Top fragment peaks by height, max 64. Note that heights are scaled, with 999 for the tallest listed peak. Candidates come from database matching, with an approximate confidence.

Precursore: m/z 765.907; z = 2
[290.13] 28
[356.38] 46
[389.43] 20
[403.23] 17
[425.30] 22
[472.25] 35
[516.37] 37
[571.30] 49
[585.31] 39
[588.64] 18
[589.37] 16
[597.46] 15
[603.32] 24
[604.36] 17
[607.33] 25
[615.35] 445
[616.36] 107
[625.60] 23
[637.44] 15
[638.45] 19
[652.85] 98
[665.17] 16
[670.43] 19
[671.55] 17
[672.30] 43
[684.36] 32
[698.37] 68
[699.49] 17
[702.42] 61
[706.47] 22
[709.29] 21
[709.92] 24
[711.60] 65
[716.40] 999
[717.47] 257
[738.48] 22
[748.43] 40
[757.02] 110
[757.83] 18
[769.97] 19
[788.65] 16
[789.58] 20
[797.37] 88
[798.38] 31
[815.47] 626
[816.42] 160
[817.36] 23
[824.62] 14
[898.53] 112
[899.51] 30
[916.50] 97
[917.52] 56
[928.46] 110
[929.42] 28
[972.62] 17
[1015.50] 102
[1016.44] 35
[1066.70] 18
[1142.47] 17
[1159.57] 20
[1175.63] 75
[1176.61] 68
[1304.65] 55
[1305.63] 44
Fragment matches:
- 615.35: y5
- 716.40: y6
- 815.47: y7
- 928.46: y8
- 1015.50: y9
- 1175.63: y10
- 1304.65: y11
- 652.85: y11++
- 709.29: y12++
- 356.38: b3
- 516.37: b4
- 603.32: b5
- 916.50: b8
- 585.31: b5-H2O
- 898.53: b8-H2O
- 797.37: b7-H2O or y7-H2O
- 757.02: parent-H2O++
- 616.36: y5 M+1
- 717.47: y6 M+1
- 816.42: y7 M+1
- 917.52: b8 M+1
- 929.42: y8 M+1
- 1016.44: y9 M+1
- 1176.61: y10 M+1
- 1305.63: y11 M+1
Plausible peptides: {"ILEC(+57.02)SLVTPEELK": "99%"}
Calculated mass: 1529.8011 Da
Matched intensity: 79%
Bonds covered: 8 of 12
Observed mass: 1529.799 Da

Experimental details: Sample source (organism): Magallana gigas. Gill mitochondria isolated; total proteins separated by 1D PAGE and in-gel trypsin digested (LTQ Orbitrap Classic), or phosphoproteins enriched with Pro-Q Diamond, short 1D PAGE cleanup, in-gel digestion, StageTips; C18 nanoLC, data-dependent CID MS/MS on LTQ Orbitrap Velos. Protease used: trypsin. Low-resolution MS/MS; allow 0.5 m/z on fragment masses.